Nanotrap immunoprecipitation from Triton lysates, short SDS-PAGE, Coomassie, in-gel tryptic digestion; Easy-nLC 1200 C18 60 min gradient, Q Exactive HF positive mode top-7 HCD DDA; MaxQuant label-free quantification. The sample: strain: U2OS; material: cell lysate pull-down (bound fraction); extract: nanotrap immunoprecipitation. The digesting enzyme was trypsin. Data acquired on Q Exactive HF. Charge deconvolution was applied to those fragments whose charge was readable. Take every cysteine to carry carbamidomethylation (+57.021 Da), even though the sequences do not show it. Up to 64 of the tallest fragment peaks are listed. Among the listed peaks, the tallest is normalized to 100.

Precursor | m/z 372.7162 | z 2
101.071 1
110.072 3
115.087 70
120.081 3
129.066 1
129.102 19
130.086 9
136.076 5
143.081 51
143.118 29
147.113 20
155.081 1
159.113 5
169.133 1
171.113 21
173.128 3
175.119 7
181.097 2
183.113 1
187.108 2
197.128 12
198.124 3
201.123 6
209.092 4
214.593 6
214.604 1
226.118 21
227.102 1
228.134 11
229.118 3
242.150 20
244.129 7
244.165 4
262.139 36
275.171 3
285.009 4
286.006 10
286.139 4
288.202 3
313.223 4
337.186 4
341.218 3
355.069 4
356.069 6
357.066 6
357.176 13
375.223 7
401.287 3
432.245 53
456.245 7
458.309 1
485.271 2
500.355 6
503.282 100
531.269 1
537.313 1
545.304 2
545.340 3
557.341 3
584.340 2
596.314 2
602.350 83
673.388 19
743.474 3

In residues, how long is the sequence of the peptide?
The peptide is 8 residues long.

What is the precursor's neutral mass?
The calculation (m/z − 1.00728) × 2 returns 743.418 Da.

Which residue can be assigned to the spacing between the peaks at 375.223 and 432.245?
Here the gap is 57.022, a match for glycine (G) with its residue mass of 57.021.

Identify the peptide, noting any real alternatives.
AAVAGLDK
ID confidence: high

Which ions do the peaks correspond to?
{"503.282": "y5", "602.350": "y6", "115.087": "a2", "432.245": "y4", "143.081": "b2", "262.139": "y2", "143.118": "internal AV-CO", "171.113": "internal AV", "242.150": "b3", "147.113": "y1", "673.388": "y7", "129.102": "y1-H2O", "357.176": "internal AGLD", "228.134": "internal VAG", "130.086": "y1-NH3", "244.129": "y2-H2O", "375.223": "y3", "201.123": "internal LD-CO", "286.139": "internal GLD", "229.118": "internal LD", "341.218": "internal VAGL", "485.271": "y5-H2O", "584.340": "y6-H2O", "129.066": "internal AG", "101.071": "internal AG-CO"}

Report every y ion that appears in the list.
y1, y2, y3, y4, y5, y6 and y7.

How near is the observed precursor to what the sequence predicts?
The deviation from the calculated m/z of 372.7162 is +0.1 ppm.

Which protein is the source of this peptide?
Trifunctional purine biosynthetic protein adenosine-3 (GART, P22102), residues 845 to 852.

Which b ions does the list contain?
b2 and b3.